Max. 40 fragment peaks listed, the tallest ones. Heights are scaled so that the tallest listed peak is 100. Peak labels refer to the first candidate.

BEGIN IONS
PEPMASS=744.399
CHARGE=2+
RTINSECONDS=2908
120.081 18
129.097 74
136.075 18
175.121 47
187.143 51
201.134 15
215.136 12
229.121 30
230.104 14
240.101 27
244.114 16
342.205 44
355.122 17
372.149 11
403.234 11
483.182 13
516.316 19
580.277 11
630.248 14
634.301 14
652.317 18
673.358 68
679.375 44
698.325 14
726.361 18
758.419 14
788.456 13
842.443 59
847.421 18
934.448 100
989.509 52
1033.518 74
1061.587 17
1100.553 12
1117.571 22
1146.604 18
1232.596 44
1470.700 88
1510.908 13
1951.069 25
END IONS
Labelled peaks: y1 = 175.121, b2 = 229.121, b3 = 342.205, y7 = 847.421, y8 = 934.448, y9 = 1033.518, y10 = 1146.604
Suggested sequence: IDLLVSEETLAER (99%)
Modified residues: none; Elemental formula: C64H110N16O24; Theoretical neutral mass: 1486.7879 Da; Intensity explained: 27%; Bond coverage: 6 of 12; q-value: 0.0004; Observed mass: 1486.783 Da; Stretches of unproven order: I1-D2, E7-E12
Looks chimeric with: QQDQFYYLLDR (2+, m/z 744.86): y3 = 403.234, y4 = 516.316, y6 = 842.443, y7 = 989.509, y8 = 1117.571, y9 = 1232.596

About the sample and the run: Proteins were subjected to digestion with trypsin.